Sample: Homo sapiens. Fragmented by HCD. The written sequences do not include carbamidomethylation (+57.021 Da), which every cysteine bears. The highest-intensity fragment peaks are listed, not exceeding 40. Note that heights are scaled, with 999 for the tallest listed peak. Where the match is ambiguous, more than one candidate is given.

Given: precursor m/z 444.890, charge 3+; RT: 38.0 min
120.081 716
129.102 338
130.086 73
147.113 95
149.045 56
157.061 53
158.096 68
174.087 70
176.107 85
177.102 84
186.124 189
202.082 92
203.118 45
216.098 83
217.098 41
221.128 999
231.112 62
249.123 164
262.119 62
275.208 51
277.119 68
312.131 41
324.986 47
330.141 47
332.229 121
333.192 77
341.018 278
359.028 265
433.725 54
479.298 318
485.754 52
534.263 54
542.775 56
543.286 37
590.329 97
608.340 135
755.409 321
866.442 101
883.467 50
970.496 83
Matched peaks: 147.113 [y1 +K], 275.208 [y2 +K], 332.229 [y3 +G], 479.298 [y4 +F], 608.340 [y5 +E], 755.409 [y6 +F], 883.467 [y7 +Q], 970.496 [y8 +S], 485.754 [y8^2], 542.775 [y9^2 +N], 249.123 [b2 +TF], 129.102 [y1-H2O], 130.086 [y1-NH3], 590.329 [y5-H2O], 866.442 [y7-NH3], 433.725 [y7-NH3^2], 534.263 [y9-NH3^2], 231.112 [b2-H2O], 221.128 [a2], 174.087 [NS-CO internal], 186.124 [GK internal], 202.082 [NS internal], 216.098 [SQ internal], 262.119 [FN internal], 277.119 [FE internal], 312.131 [NSQ-H2O internal], 330.141 [NSQ internal], 333.192 [FGK internal], 120.081 [immonium F]
Suggested sequence: TFNSQFEFGKK - high
PTMs: none | Molecular formula: C62H89N15O18 | Monoisotopic mass: 1331.6510 Da | Matched intensity: 82% | Protein match: Growth/differentiation factor 9 (GDF9, O60383) | Taxon: Homo sapiens | Observed mass: 1331.648 Da | Residues the ladder does not order: T1-F2